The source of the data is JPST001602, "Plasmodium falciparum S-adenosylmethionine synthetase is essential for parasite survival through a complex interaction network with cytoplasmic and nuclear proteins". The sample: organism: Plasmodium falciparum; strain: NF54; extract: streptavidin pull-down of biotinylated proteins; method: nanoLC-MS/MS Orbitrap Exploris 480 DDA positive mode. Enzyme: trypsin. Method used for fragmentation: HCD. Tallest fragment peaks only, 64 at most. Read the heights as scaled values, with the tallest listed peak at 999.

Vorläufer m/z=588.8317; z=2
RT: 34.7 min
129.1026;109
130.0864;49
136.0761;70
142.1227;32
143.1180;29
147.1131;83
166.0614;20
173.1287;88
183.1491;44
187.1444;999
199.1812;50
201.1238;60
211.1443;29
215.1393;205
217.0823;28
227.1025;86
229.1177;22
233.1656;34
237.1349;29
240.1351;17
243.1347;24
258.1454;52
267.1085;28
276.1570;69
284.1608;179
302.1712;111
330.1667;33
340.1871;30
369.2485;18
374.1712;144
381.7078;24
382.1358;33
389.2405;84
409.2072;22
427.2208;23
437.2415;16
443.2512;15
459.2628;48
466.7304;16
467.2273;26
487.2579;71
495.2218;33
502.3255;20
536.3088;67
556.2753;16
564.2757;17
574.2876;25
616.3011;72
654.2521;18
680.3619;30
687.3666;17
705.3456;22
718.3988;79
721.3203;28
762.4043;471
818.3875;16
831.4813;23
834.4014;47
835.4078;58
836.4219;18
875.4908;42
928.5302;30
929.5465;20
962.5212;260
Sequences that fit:
  TISIPEFIEK | 99%
Modifications: none | Formula: C55H89N11O17 | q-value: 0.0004 | Observed mass: 1175.649 Da | Stretches of unproven order: T1-I2, P5-E6
Peak labels: a2 at 187.1444, y6 at 762.4043, y8 at 962.5212, b2 at 215.1393, b3-H2O at 284.1608, internal PEF at 374.1712, b3 at 302.1712, y1-H2O at 129.1026, internal IS-CO at 173.1287, internal PE at 227.1025, y3 at 389.2405, y1 at 147.1131, internal PEFIE at 616.3011, internal IPEF at 487.2579, y2 at 276.1570, y4 at 536.3088, internal IS at 201.1238, y2-H2O at 258.1454, y1-NH3 at 130.0864, internal IP-CO at 183.1491, y7 at 875.4908, internal IPE at 340.1871, internal IP at 211.1443, internal IE at 243.1347, y6++ at 381.7078, internal SIPE at 427.2208
Likely interfering peptide: IDEHPLEPLSEIIEK, charge 3, m/z 587.98; its peaks: b2 at 229.1177, b4 at 495.2218, y4 at 502.3255, y6 at 718.3988, y7 at 831.4813, b7 at 834.4014